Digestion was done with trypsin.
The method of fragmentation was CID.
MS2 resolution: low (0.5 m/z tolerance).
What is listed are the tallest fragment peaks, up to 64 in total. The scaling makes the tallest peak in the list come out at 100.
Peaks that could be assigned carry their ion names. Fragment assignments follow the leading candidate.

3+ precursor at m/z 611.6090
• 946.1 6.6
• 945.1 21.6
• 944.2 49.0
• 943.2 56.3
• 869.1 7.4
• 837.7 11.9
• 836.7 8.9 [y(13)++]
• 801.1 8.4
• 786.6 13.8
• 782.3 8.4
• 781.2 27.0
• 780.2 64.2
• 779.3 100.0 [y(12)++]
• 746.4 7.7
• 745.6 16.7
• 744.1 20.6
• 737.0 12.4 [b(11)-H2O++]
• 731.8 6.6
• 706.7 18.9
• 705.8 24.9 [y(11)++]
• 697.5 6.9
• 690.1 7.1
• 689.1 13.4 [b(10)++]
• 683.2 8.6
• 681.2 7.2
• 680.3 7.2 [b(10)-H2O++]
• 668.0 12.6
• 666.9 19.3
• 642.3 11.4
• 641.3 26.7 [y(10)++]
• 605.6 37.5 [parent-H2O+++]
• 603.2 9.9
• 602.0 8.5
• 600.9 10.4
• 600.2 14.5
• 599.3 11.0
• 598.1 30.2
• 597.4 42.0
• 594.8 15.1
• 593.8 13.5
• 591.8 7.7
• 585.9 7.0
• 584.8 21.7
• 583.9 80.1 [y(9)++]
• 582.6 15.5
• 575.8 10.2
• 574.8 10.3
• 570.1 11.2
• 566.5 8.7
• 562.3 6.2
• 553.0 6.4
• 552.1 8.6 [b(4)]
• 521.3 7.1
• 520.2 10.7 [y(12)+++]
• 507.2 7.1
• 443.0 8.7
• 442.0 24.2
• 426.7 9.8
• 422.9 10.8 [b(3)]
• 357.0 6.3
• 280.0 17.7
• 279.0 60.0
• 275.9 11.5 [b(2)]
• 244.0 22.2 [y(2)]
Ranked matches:
  C(+57.02)DFEDC(+57.02)HWLNIVPK | almost certain
Modified residues: carbamidomethylation on C1 and carbamidomethylation on C6; Formula: C81H117N21O24S2; Monoisotopic mass: 1831.8022 Da; Error: +1.6 ppm; Bond coverage: 7 of 13; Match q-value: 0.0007; Neutral mass: 1831.805 Da